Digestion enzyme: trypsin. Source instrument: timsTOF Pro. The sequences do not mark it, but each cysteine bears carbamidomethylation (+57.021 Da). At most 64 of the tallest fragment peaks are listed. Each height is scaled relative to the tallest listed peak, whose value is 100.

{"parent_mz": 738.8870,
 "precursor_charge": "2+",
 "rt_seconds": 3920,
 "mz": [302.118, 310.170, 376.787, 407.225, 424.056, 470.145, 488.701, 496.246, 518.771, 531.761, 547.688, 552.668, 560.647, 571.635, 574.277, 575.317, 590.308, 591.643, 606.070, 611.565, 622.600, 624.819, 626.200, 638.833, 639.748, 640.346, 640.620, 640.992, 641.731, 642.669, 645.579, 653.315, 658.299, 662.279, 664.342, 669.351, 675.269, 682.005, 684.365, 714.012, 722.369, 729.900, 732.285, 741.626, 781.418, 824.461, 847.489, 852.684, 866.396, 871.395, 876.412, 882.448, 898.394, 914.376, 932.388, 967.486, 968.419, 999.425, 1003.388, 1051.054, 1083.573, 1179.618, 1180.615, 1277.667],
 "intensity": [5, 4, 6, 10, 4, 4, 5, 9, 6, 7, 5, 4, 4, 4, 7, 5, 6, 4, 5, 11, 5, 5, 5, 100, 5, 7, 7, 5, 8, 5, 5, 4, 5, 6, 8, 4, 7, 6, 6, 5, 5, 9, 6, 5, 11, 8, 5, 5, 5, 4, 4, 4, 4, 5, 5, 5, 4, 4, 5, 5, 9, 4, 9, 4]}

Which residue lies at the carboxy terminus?
Lysine [K].

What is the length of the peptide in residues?
It has 12 residues.

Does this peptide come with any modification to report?
None.

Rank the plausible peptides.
{"SLPPVTTWVWYK": "good"}

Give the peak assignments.
310.170 is y2 +YK, 496.246 is y3 +W, 781.418 is y5 +WV, 882.448 is y6 +T, 1179.618 is y9 +PVT, 590.308 is y9 2+, 638.833 is y10 2+ +P, 729.900 is prec-H2O 2+, 684.365 is int. PVTTWV